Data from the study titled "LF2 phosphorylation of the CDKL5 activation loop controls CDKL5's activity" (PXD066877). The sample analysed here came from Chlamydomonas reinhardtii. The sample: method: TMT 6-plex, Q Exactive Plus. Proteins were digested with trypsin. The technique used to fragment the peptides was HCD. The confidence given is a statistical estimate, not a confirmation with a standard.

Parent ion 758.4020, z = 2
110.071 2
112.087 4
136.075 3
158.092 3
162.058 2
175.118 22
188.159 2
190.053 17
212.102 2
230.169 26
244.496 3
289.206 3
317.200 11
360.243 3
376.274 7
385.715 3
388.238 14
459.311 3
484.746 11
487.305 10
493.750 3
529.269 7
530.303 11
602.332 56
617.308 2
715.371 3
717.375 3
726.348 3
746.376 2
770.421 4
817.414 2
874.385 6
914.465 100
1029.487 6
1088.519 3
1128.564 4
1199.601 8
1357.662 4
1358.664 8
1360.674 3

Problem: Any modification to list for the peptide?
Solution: Yes: a TMT 6/10/11-plex tag on the N-terminus.

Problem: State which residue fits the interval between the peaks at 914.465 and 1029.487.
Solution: The gap amounts to 115.022; the matching residue is aspartate (D) at residue mass 115.027.

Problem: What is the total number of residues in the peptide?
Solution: The peptide has 14 residues.

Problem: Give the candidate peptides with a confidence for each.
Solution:
1. [+229.1629]-SAVDPASEAAAAAR (99%)

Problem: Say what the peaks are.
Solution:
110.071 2 n/a
112.087 4 imm(R-NH3)
136.075 3 n/a
158.092 3 y1-NH3
162.058 2 n/a
175.118 22 y1
188.159 2 n/a
190.053 17 n/a
212.102 2 n/a
230.169 26 intact tag
244.496 3 n/a
289.206 3 a1
317.200 11 b1
360.243 3 a2
376.274 7 n/a
385.715 3 n/a
388.238 14 b2
459.311 3 a3
484.746 11 n/a
487.305 10 b3
493.750 3 n/a
529.269 7 n/a
530.303 11 y6
602.332 56 b4
617.308 2 n/a
715.371 3 n/a
717.375 3 n/a
726.348 3 n/a
746.376 2 y8
770.421 4 b6
817.414 2 y9
874.385 6 n/a
914.465 100 y10
1029.487 6 y11
1088.519 3 n/a
1128.564 4 b10
1199.601 8 b11
1357.662 4 n/a
1358.664 8 n/a
1360.674 3 n/a

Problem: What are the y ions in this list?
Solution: y1, y6, y8, y9, y10 and y11.

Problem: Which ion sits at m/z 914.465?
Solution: That peak, m/z 914.465, is y10: the last 10 residues (PASEAAAAAR), charge 1+.

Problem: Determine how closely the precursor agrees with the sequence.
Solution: theoretical_mz=758.4019; error=+0.2 ppm.

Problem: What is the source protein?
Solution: Cyclic nucleotide-binding domain-containing protein (CHLRE_02g093850v5, A0A2K3E1G8), residues 1582 to 1595.